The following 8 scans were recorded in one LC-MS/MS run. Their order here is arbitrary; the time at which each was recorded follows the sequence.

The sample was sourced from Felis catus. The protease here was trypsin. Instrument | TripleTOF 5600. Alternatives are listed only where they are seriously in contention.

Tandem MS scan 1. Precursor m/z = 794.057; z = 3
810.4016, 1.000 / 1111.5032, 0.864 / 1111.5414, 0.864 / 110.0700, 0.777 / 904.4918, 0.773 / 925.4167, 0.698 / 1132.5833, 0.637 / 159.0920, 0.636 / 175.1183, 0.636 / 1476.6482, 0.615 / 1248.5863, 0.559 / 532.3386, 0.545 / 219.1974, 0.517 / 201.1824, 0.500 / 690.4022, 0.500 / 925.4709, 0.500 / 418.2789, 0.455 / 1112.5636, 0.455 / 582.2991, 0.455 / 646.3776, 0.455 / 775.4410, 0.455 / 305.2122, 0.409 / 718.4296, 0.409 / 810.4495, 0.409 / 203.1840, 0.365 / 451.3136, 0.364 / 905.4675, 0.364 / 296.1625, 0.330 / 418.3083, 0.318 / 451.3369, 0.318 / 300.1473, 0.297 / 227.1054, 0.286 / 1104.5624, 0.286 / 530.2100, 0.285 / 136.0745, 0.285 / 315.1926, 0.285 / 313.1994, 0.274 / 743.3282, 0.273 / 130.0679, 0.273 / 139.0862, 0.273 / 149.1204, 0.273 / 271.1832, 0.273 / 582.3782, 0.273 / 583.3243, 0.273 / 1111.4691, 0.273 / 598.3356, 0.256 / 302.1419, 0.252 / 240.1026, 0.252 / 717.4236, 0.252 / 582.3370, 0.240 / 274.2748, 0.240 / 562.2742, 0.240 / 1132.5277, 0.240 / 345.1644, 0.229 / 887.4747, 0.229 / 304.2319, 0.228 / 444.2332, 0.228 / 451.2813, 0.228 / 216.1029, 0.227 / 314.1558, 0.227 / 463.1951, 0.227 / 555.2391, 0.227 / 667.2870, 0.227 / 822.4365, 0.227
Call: [+304.2054]-LNWGEPMHWDLDMYIR (confident, 99%)
Peak labels: 110.07 [immonium H], 136.07 [immonium Y], 159.09 [immonium W], 175.12 [y(1)], 305.21 [intact tag], 532.34 [b(2)], 582.30 [y(4)], 718.43 [b(3)], 775.44 [b(4)], 904.49 [b(5)], 1111.54 [y(8)], 1132.58 [b(7)], 1248.59 [y(9)], 1476.65 [y(11)]
RT (min): 50.5

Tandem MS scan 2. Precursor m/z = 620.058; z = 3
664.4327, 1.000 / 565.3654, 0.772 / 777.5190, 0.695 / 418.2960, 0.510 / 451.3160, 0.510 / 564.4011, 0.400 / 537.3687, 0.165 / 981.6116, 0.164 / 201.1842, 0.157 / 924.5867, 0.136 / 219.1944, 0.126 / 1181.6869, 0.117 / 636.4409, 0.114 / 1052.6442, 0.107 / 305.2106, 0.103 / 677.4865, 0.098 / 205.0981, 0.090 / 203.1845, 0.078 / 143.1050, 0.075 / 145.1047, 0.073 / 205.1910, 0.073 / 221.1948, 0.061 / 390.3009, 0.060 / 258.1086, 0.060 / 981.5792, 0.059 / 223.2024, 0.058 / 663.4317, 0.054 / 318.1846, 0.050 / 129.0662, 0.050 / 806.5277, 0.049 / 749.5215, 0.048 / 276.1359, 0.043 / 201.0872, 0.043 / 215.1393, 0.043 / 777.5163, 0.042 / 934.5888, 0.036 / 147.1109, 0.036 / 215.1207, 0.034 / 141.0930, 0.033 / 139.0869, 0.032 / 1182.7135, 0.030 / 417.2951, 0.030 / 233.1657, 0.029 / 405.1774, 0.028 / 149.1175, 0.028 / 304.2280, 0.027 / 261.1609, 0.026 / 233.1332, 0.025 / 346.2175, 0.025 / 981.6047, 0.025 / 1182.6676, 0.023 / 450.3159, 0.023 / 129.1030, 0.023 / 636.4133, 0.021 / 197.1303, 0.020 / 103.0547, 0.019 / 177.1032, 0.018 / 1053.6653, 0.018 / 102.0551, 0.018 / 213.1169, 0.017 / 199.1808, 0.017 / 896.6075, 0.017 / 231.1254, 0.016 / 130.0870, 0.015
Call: [+304.2054]-LFVLFGAEILK[+304.2054] (confident, 99%)
Peak labels: 102.06 [immonium E], 129.07 [GA internal], 177.10 [FG-CO internal], 201.09 [AE internal], 205.10 [FG internal], 233.17 [LF-CO internal], 258.11 [GAE internal], 261.16 [LF internal], 276.14 [FGA internal], 305.21 [intact tag], 390.30 [a(1)], 405.18 [FGAE internal], 418.30 [b(1)], 451.32 [y(1)], 537.37 [a(2)], 564.40 [y(2)], 565.37 [b(2)], 636.44 [a(3)], 664.43 [b(3)], 677.49 [y(3)], 749.52 [a(4)], 777.52 [b(4)], 806.53 [y(4)], 924.59 [b(5)], 934.59 [y(6)], 981.60 [b(6)], 1052.64 [b(7)], 1181.69 [b(8)]
RT (min): 53.8

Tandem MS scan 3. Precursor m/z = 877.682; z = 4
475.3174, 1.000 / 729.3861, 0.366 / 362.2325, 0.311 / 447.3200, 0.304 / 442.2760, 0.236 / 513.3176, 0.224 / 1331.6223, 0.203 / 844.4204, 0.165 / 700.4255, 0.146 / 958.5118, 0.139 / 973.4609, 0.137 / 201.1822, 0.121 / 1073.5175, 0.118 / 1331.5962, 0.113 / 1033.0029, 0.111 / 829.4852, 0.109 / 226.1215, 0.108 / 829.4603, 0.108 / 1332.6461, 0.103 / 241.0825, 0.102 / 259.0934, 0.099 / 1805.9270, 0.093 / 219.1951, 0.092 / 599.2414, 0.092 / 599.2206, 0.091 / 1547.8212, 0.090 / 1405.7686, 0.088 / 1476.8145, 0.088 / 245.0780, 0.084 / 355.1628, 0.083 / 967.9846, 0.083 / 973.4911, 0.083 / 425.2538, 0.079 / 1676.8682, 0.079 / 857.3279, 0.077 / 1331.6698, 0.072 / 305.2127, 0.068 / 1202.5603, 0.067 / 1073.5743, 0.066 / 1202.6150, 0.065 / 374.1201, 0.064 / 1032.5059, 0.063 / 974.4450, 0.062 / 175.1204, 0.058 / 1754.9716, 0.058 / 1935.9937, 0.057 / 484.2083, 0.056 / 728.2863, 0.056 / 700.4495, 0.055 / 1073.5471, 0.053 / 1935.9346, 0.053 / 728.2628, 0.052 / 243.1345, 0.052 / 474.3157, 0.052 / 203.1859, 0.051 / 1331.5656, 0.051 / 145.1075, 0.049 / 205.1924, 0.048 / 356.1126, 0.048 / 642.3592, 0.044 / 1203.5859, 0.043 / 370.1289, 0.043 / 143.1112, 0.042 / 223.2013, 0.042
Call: [+304.2054]-GLPQEEDEELEEEEAAK[+304.2054]EDSEAPGIR (confident, 99%)
Peak labels: 175.12 [y(1)], 241.08 [EE-H2O internal], 243.13 [EL internal], 245.08 [ED internal], 259.09 [EE internal], 305.21 [intact tag], 355.16 [PQE internal], 362.23 [b(1)], 374.12 [EED internal], 425.25 [y(4)-NH3], 442.28 [y(4)], 447.32 [a(2)], 475.32 [b(2)], 513.32 [y(5)], 642.36 [y(6)], 700.43 [b(4)], 729.39 [y(7)], 829.46 [b(5)], 844.42 [y(8)], 958.51 [b(6)], 967.98 [y(15) 2+], 973.46 [y(9)], 1032.51 [y(16) 2+], 1033.00 [y(16) 2+ isotope], 1073.55 [b(7)], 1202.56 [b(8)], 1331.62 [b(9)], 1332.65 [b(18) 2+], 1405.77 [y(10)], 1476.81 [y(11)], 1547.82 [y(12)], 1676.87 [y(13)], 1805.93 [y(14)]
RT (min): 33.2

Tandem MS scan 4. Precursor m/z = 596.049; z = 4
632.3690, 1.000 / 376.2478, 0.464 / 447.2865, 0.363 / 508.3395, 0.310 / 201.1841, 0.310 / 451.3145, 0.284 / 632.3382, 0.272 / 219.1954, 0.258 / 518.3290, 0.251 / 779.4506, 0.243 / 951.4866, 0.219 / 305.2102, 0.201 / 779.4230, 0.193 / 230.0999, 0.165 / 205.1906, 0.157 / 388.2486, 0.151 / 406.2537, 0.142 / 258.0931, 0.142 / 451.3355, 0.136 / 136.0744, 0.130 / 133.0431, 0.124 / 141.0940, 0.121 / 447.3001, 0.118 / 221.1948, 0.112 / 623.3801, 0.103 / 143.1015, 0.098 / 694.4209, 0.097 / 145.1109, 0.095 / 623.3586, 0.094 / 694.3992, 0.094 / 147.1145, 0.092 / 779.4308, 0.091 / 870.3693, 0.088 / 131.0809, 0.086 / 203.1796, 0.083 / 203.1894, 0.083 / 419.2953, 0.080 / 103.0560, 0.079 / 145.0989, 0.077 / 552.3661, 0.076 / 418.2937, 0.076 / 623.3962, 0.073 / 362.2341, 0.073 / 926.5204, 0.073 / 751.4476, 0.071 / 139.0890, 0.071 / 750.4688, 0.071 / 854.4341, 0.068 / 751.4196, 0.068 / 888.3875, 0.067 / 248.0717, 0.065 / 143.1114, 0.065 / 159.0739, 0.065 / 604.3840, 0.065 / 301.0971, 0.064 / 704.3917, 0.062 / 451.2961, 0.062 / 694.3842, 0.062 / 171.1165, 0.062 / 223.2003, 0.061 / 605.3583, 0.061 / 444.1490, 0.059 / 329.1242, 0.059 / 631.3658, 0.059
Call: [+304.2054]-AAANFFSASC[+57.0215]VPC[+57.0215]ADGK[+304.2054] (confident, 99%)
Peak labels: 133.04 [immonium C(cam)], 305.21 [intact tag], 376.25 [b(1)], 419.30 [a(2)], 447.29 [b(2)], 451.31 [y(1)], 508.34 [y(2)], 518.33 [b(3)], 605.36 [y(3)-H2O], 623.36 [y(3)], 632.37 [b(4)], 694.40 [y(4)], 779.43 [b(5)], 854.43 [y(5)], 926.52 [b(6)], 951.49 [y(6)]
RT (min): 35.7

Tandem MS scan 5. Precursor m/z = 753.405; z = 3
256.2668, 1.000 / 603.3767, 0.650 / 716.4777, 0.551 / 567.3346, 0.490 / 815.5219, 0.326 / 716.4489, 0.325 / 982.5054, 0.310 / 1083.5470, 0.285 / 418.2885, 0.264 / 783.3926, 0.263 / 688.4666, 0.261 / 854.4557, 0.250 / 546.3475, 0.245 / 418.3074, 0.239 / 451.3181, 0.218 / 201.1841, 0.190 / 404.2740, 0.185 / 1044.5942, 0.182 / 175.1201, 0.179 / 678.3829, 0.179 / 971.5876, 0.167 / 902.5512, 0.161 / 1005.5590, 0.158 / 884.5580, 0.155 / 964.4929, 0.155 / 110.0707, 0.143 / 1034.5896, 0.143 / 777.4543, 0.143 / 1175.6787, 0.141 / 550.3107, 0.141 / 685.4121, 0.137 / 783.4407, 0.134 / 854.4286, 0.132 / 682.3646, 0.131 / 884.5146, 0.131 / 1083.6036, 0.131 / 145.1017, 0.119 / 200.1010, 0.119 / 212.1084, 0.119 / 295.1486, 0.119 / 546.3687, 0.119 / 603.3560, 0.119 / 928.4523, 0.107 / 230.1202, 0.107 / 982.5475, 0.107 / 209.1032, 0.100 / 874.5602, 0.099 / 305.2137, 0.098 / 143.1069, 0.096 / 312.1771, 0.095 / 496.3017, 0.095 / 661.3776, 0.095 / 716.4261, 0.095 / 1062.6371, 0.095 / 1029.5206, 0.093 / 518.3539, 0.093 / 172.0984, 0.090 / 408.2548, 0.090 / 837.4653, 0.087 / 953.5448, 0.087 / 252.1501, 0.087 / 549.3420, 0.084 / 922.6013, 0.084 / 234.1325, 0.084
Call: [+304.2054]-LQGLVSC[+57.0215]ITQATDAALHR (confident, 99%)
Peak labels: 110.07 [immonium H], 175.12 [y(1)], 200.10 [QA internal], 295.15 [y(2)-NH3], 305.21 [intact tag], 312.18 [y(2)], 418.29 [b(1)], 496.30 [y(4)], 518.35 [a(2)], 546.35 [b(2)], 550.31 [y(5)-NH3], 567.33 [y(5)], 603.38 [b(3)], 682.36 [y(6)], 688.47 [a(4)], 716.45 [b(4)], 815.52 [b(5)], 854.46 [y(8)], 874.56 [a(6)], 884.56 [b(6)-H2O], 902.55 [b(6)], 964.49 [y(9)-H2O], 982.51 [y(9)], 1044.59 [b(7)-H2O], 1083.55 [y(10)], 1175.68 [b(8)]
RT (min): 53.6

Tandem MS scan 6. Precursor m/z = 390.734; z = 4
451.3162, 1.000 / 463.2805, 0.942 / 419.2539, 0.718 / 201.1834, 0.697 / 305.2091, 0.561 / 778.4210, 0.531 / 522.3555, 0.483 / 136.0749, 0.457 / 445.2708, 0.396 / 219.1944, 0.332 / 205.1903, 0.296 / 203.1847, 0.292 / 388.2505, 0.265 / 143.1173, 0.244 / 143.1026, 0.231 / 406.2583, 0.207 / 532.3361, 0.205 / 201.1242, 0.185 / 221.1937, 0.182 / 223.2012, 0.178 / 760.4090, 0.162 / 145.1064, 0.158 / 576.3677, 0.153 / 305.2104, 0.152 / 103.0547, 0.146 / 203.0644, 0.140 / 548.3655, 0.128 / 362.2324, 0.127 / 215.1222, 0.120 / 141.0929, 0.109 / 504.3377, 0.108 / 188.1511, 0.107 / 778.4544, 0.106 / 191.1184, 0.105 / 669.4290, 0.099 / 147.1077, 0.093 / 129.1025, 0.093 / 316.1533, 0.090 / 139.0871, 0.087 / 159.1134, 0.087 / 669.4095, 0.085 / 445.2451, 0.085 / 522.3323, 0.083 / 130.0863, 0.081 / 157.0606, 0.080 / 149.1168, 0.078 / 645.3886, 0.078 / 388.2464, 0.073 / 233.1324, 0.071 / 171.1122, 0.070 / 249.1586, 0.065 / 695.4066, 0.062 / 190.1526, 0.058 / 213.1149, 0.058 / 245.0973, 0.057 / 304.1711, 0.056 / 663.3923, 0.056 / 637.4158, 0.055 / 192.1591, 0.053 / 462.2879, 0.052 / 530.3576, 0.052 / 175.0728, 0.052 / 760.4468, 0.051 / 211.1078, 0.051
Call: [+304.2054]-TGISDIFAK[+304.2054] (confident, 99%)
Peak labels: 305.21 [intact tag], 406.26 [b(1)], 445.27 [b(2)-H2O], 451.32 [y(1)], 463.28 [b(2)], 522.36 [y(2)], 548.37 [a(3)], 576.37 [b(3)], 645.39 [b(4)-H2O], 663.39 [b(4)], 669.43 [y(3)], 760.41 [b(5)-H2O], 778.42 [b(5)]
RT (min): 35.1

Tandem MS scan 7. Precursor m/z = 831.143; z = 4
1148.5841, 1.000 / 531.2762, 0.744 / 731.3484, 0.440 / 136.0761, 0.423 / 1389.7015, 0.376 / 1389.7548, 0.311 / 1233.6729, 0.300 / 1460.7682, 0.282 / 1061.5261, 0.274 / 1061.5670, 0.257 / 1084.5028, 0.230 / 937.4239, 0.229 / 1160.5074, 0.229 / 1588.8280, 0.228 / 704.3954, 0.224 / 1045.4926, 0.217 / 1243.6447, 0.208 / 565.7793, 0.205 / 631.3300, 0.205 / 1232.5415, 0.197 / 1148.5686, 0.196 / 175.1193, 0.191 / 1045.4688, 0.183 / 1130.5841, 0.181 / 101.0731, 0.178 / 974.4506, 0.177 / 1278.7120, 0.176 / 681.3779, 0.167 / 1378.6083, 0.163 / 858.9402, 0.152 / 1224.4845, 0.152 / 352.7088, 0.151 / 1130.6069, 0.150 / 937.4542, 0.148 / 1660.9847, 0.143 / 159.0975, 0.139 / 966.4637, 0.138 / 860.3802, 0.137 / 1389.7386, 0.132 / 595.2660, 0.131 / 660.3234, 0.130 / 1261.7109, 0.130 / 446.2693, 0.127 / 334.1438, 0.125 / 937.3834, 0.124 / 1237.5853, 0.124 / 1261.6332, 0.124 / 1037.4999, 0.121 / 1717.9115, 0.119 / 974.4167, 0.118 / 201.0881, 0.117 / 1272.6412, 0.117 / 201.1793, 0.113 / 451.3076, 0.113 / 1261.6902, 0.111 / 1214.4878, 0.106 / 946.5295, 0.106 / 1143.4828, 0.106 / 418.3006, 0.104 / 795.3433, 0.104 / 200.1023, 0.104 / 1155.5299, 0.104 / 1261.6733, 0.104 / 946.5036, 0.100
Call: [+304.2054]-RQDLEDSLQAQQYFADANEAESWM[+15.9949]R (confident, 99%)
Peak labels: 136.08 [immonium Y], 175.12 [y(1)], 352.71 [b(3) 2+], 531.28 [b(6) 2+], 595.27 [y(4)], 631.33 [b(8) 2+], 704.40 [b(3)], 731.35 [y(6)-CH4SO], 795.34 [y(6)], 858.94 [b(12) 2+], 946.53 [b(5)], 1045.47 [y(9)-CH4SO], 1061.57 [b(6)], 1130.58 [b(7)-H2O], 1148.58 [b(7)], 1224.48 [y(10)], 1233.67 [a(8)], 1243.64 [b(8)-H2O], 1261.67 [b(8)], 1378.61 [y(12)-CH4SO], 1389.74 [b(9)], 1460.77 [b(10)], 1588.83 [b(11)]
RT (min): 40.6

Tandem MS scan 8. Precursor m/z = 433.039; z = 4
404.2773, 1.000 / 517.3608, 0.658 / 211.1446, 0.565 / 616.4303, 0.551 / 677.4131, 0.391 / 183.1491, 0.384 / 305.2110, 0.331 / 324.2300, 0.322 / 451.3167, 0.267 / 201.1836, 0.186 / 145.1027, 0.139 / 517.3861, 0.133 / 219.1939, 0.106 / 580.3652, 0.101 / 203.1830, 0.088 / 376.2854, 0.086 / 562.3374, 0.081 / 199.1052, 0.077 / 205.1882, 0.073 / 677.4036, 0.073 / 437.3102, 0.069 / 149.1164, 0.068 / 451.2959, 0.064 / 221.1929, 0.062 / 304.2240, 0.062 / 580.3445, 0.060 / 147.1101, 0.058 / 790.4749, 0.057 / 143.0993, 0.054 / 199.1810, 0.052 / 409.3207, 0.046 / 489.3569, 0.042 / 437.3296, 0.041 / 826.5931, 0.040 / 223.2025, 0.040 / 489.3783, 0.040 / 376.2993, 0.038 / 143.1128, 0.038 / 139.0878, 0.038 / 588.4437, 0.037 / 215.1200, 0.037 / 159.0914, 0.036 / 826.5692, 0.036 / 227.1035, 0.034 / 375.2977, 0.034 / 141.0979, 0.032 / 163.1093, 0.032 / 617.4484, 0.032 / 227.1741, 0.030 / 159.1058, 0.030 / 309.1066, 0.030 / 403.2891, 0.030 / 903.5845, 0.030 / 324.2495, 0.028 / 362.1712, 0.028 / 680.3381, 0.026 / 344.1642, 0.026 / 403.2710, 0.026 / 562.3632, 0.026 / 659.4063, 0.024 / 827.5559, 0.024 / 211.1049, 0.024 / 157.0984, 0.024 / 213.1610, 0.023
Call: [+304.2054]-VLVPLLLPEK[+304.2054] (confident, 99%)
Peak labels: 183.15 [PL-CO internal], 199.11 [PE-CO internal], 199.18 [LL-CO internal], 211.14 [PL internal], 213.16 [LV internal], 227.10 [PE internal], 227.17 [LL internal], 305.21 [intact tag], 324.23 [PLL internal], 376.29 [a(1)], 404.28 [b(1)], 437.31 [PLLL internal], 451.32 [y(1)], 489.38 [a(2)], 517.36 [b(2)], 580.37 [y(2)], 588.44 [a(3)], 616.43 [b(3)], 659.41 [y(3)-H2O], 677.41 [y(3)], 826.57 [b(5)], 903.58 [y(5)]
RT (min): 47.7